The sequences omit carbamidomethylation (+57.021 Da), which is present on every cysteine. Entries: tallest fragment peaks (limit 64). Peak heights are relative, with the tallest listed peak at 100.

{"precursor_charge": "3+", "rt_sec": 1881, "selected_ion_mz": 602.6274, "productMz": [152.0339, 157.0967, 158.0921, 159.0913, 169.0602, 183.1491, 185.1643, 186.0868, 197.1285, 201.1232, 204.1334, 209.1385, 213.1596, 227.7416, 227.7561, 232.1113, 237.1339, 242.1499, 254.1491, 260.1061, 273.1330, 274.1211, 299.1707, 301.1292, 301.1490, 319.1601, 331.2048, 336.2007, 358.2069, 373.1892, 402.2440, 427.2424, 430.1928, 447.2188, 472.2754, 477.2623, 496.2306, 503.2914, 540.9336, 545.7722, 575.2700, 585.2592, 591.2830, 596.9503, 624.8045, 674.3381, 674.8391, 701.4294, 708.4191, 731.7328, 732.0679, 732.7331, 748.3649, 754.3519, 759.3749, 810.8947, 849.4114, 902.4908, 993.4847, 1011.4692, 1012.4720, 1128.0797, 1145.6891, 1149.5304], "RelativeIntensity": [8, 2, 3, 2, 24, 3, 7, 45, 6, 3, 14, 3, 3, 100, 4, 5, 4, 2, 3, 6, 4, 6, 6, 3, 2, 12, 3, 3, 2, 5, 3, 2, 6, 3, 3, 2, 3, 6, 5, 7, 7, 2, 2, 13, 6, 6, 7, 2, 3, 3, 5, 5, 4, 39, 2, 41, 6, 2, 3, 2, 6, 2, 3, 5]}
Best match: GQICVVHYTGMLQN[Deamidated]GK (0.99)
Mods: deamidation on N14
Calculated mass: 1804.8600 Da
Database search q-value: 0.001
Residues whose order the peaks leave open: G1-Q2, G10-L12, G15-K16
Identified fragments:
m/z 204.1334: y2
m/z 319.1601: y3
m/z 447.2188: y4
m/z 748.3649: y7
m/z 849.4114: y8
m/z 1012.4720: y9
m/z 1149.5304: y10
m/z 575.2700: y10++
m/z 624.8045: y11++
m/z 674.3381: y12++
m/z 754.3519: y13++
m/z 810.8947: y14++
m/z 540.9336: y14+++
m/z 186.0868: b2
m/z 299.1707: b3
m/z 301.1490: y3-H2O
m/z 430.1928: y4-NH3
m/z 169.0602: b2-NH3
m/z 158.0921: a2
m/z 596.9503: p-NH3+++
m/z 209.1385: internal VH-CO
m/z 232.1113: internal CV-CO
m/z 237.1339: internal VH
m/z 242.1499: internal QI
m/z 260.1061: internal CV
m/z 273.1330: internal HY-CO
m/z 274.1211: internal IC
m/z 301.1292: internal HY
m/z 336.2007: internal VVH
m/z 373.1892: internal ICV
m/z 496.2306: internal CVVH
m/z 674.8391: y12++ iso1

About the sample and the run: The sample was digested using trypsin. MS2 fragmentation method: HCD.